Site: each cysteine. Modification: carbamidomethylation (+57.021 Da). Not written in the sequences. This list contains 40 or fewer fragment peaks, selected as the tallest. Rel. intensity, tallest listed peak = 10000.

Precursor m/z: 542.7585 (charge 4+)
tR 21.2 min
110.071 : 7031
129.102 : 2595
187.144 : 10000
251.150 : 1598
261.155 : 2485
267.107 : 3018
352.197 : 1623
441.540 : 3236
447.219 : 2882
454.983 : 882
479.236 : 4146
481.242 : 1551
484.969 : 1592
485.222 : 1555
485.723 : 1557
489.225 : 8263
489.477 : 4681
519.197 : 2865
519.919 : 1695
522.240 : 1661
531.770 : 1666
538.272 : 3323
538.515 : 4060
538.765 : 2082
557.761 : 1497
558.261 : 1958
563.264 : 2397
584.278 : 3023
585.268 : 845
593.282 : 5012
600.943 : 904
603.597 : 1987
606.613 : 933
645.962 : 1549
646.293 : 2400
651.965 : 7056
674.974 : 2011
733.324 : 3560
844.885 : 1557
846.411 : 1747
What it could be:
1. TIHEHDLHAAAHNHHGENK | 99%
Formula: C91H134N34O29 | Theoretical neutral mass: 2167.0056 Da | Mass error: -0.3 ppm | Bond coverage: 11 of 18 | Species: Homo sapiens | Observed mass: 2167.005 Da | Residues the ladder does not order: T1-I2, H5-D6, A11-H14, G16-E17, N18-K19
Matched peaks:
110.071 : 7031 immonium H
129.102 : 2595 y1-H2O
187.144 : 10000 a2
251.150 : 1598 int. IH
261.155 : 2485 y2
267.107 : 3018 int. HE
352.197 : 1623 b3
441.540 : 3236 y12^3+
447.219 : 2882 y4
454.983 : 882 unassigned
479.236 : 4146 y13^3+
481.242 : 1551 b4
484.969 : 1592 unassigned
485.222 : 1555 unassigned
485.723 : 1557 unassigned
489.225 : 8263 y17^4+
489.477 : 4681 y17^4+ isotope
519.197 : 2865 int. HEHD
519.919 : 1695 unassigned
522.240 : 1661 y9^2+
531.770 : 1666 unassigned
538.272 : 3323 unassigned
538.515 : 4060 unassigned
538.765 : 2082 unassigned
557.761 : 1497 y10^2+
558.261 : 1958 y10^2+ isotope
563.264 : 2397 y15^3+
584.278 : 3023 y5
585.268 : 845 unassigned
593.282 : 5012 y11^2+
600.943 : 904 unassigned
603.597 : 1987 unassigned
606.613 : 933 unassigned
645.962 : 1549 unassigned
646.293 : 2400 unassigned
651.965 : 7056 y17^3+
674.974 : 2011 unassigned
733.324 : 3560 b6
844.885 : 1557 unassigned
846.411 : 1747 b7

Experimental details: The specimen is from Homo sapiens. Fragmented using HCD.